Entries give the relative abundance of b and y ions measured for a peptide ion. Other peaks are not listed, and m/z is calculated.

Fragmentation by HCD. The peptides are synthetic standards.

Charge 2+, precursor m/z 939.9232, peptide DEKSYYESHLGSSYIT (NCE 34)
m/z: 460.204 | I: 9999 b(4); m/z: 570.236 | I: 5805 b(9) 2+; m/z: 233.150 | I: 5161 y(2); m/z: 245.077 | I: 5053 b(2); m/z: 373.172 | I: 4838 b(3); m/z: 880.394 | I: 3764 b(15) 2+;
m/z: 655.288 | I: 3332 b(11) 2+; m/z: 742.320 | I: 3225 b(13) 2+; m/z: 1256.579 | I: 3225 y(11); m/z: 626.778 | I: 3117 b(10) 2+; m/z: 623.267 | I: 2903 b(5); m/z: 698.804 | I: 2903 b(12) 2+;
m/z: 786.330 | I: 2258 b(6); m/z: 964.473 | I: 2258 y(9); m/z: 1139.464 | I: 2258 b(9); m/z: 120.066 | I: 2151 y(1); m/z: 877.441 | I: 1936 y(8); m/z: 823.852 | I: 1827 b(14) 2+;
m/z: 915.373 | I: 1827 b(7); m/z: 1002.405 | I: 1505 b(8); m/z: 1252.548 | I: 1398 b(10)

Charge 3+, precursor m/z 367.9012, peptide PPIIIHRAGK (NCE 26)
m/z: 502.822 | I: 9999 y(9) 2+; m/z: 794.500 | I: 5698 y(7); m/z: 568.331 | I: 4199 y(5); m/z: 681.415 | I: 4099 y(6); m/z: 397.753 | I: 2800 y(7) 2+; m/z: 454.295 | I: 2099 y(8) 2+;
m/z: 431.272 | I: 1200 y(4); m/z: 421.281 | I: 1100 b(4); m/z: 284.669 | I: 900 y(5) 2+; m/z: 907.584 | I: 900 y(8); m/z: 341.211 | I: 700 y(6) 2+; m/z: 275.171 | I: 400 y(3);
m/z: 308.197 | I: 400 b(3); m/z: 147.113 | I: 300 y(1); m/z: 204.134 | I: 300 y(2); m/z: 414.266 | I: 300 b(7) 2+; m/z: 478.295 | I: 300 b(9) 2+; m/z: 534.365 | I: 300 b(5);
m/z: 336.216 | I: 200 b(6) 2+

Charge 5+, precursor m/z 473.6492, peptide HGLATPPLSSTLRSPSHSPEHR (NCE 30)
m/z: 789.393 | I: 9999 y(14) 2+; m/z: 480.257 | I: 5800 b(5); m/z: 596.643 | I: 4899 y(16) 3+; m/z: 538.273 | I: 4299 y(4); m/z: 845.935 | I: 3300 y(15) 2+; m/z: 379.209 | I: 3200 b(4);
m/z: 312.178 | I: 2500 y(2); m/z: 745.877 | I: 2500 y(13) 2+; m/z: 175.119 | I: 1899 y(1); m/z: 195.088 | I: 1899 b(2); m/z: 308.172 | I: 1899 b(3); m/z: 564.292 | I: 1800 y(15) 3+;
m/z: 625.305 | I: 1800 y(5); m/z: 481.259 | I: 1600 b(10) 2+; m/z: 526.597 | I: 1400 y(14) 3+; m/z: 473.728 | I: 1300 y(8) 2+; m/z: 702.361 | I: 1100 y(12) 2+; m/z: 628.994 | I: 1000 y(17) 3+;
m/z: 269.640 | I: 800 y(4) 2+; m/z: 894.461 | I: 700 y(16) 2+; m/z: 289.158 | I: 600 b(6) 2+; m/z: 313.156 | I: 600 y(5) 2+; m/z: 441.220 | I: 300 y(3); m/z: 651.837 | I: 300 y(11) 2+;
m/z: 762.364 | I: 300 y(6); m/z: 209.107 | I: 200 y(5) 3+; m/z: 381.686 | I: 200 y(6) 2+; m/z: 595.295 | I: 200 y(10) 2+

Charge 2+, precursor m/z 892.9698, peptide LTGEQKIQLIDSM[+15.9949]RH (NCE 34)
m/z: 770.441 | I: 9999 b(7); m/z: 1015.499 | I: 9359 y(8); m/z: 546.245 | I: 8510 y(4); m/z: 1128.583 | I: 7660 y(9); m/z: 657.357 | I: 6806 b(6); m/z: 661.272 | I: 6171 y(5);
m/z: 401.203 | I: 5317 b(4); m/z: 887.440 | I: 5317 y(7); m/z: 215.139 | I: 5107 b(2); m/z: 774.356 | I: 4892 y(6); m/z: 529.262 | I: 4680 b(5); m/z: 156.077 | I: 4255 y(1);
m/z: 898.499 | I: 3830 b(8); m/z: 1011.583 | I: 2553 b(9); m/z: 785.904 | I: 2340 y(13) 2+; m/z: 312.178 | I: 2127 y(2); m/z: 1256.678 | I: 2127 y(10); m/z: 815.435 | I: 1915 b(14) 2+;
m/z: 1239.694 | I: 1701 b(11); m/z: 628.843 | I: 1489 y(10) 2+; m/z: 836.428 | I: 1489 y(14) 2+; m/z: 692.872 | I: 1064 y(11) 2+; m/z: 1124.667 | I: 1064 b(10); m/z: 1384.737 | I: 1064 y(11)

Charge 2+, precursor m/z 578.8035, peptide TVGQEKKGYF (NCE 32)
m/z: 956.484 | I: 9999 y(8); m/z: 478.745 | I: 7402 y(8) 2+; m/z: 201.123 | I: 4699 b(2); m/z: 528.280 | I: 2500 y(9) 2+; m/z: 771.404 | I: 2500 y(6); m/z: 514.266 | I: 2099 y(4);
m/z: 642.361 | I: 1999 y(5); m/z: 166.086 | I: 1400 y(1); m/z: 258.145 | I: 800 b(3); m/z: 329.150 | I: 800 y(2); m/z: 496.264 | I: 800 b(9) 2+; m/z: 828.457 | I: 500 b(8);
m/z: 899.462 | I: 400 y(7)

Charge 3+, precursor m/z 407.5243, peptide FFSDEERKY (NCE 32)
m/z: 463.714 | I: 9999 y(7) 2+; m/z: 839.389 | I: 8398 y(6); m/z: 926.421 | I: 8398 y(7); m/z: 724.362 | I: 8300 y(5); m/z: 595.320 | I: 6298 y(4); m/z: 420.198 | I: 3798 y(6) 2+;
m/z: 466.277 | I: 3601 y(3); m/z: 182.081 | I: 2900 y(1); m/z: 537.249 | I: 2600 y(8) 2+; m/z: 382.176 | I: 1999 b(3); m/z: 362.685 | I: 1700 y(5) 2+; m/z: 310.176 | I: 1000 y(2);
m/z: 295.144 | I: 400 b(2); m/z: 233.642 | I: 300 y(3) 2+; m/z: 298.164 | I: 300 y(4) 2+

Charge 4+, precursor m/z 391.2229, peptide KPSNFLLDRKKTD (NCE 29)
m/z: 438.251 | I: 9999 y(7) 2+; m/z: 494.793 | I: 3300 y(8) 2+; m/z: 574.298 | I: 1999 b(5); m/z: 427.230 | I: 1400 b(4); m/z: 324.195 | I: 900 y(5) 2+; m/z: 381.709 | I: 900 y(6) 2+;
m/z: 235.092 | I: 800 y(2); m/z: 226.155 | I: 600 b(2); m/z: 568.327 | I: 500 y(9) 2+; m/z: 216.466 | I: 300 y(5) 3+; m/z: 762.410 | I: 300 y(6); m/z: 292.503 | I: 200 y(7) 3+;
m/z: 363.187 | I: 200 y(3); m/z: 379.221 | I: 200 y(9) 3+; m/z: 647.383 | I: 200 y(5); m/z: 875.495 | I: 200 y(7); m/z: 134.045 | I: 100 y(1); m/z: 330.198 | I: 100 y(8) 3+

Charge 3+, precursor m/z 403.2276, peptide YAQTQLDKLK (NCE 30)
m/z: 845.509 | I: 9999 y(7); m/z: 147.113 | I: 8300 y(1); m/z: 616.403 | I: 6899 y(5); m/z: 503.319 | I: 6601 y(4); m/z: 260.197 | I: 4799 y(2); m/z: 388.292 | I: 4699 y(3);
m/z: 235.108 | I: 3999 b(2); m/z: 522.806 | I: 3601 y(9) 2+; m/z: 744.461 | I: 3601 y(6); m/z: 423.258 | I: 2500 y(7) 2+; m/z: 363.166 | I: 1800 b(3); m/z: 464.214 | I: 1100 b(4);
m/z: 487.287 | I: 800 y(8) 2+

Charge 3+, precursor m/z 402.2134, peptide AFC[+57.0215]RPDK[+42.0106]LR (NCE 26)
m/z: 493.764 | I: 9999 y(7) 2+; m/z: 567.298 | I: 3798 y(8) 2+; m/z: 670.388 | I: 600 y(5); m/z: 413.748 | I: 500 y(6) 2+; m/z: 458.309 | I: 400 y(3); m/z: 175.119 | I: 200 y(1);
m/z: 219.113 | I: 200 b(2)